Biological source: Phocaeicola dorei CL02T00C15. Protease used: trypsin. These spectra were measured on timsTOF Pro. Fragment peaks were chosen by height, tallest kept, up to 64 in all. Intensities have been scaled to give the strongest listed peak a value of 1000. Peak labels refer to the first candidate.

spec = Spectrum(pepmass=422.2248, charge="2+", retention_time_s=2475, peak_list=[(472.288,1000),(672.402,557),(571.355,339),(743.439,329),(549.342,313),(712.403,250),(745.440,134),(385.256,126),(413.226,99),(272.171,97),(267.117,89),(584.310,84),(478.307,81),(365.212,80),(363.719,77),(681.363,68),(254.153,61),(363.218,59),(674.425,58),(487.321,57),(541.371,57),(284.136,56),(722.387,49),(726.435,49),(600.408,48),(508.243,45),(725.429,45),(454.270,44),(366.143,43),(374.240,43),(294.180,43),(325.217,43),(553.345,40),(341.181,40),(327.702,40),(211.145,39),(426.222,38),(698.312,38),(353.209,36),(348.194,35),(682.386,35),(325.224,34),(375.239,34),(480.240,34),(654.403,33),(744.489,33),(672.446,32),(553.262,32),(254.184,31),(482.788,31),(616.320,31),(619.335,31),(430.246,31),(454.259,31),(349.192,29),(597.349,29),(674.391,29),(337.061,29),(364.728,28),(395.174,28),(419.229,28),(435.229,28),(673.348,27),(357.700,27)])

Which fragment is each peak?
y2+ (294.180); y3+ (365.212); y4+ (478.307); y5+ (549.342); y6+ (712.403); b3+ (366.143); y3-NH3+ (348.194); a2+ (267.117); p-H2O++ (413.226)

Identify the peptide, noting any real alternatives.
MYALAFK [firm]

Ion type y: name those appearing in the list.
y2, y3, y4, y5 and y6.

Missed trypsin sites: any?
No, none.

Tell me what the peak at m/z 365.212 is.
m/z 365.212 represents y3+, namely the last 3 residues (AFK), charge 1+.

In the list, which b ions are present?
b3.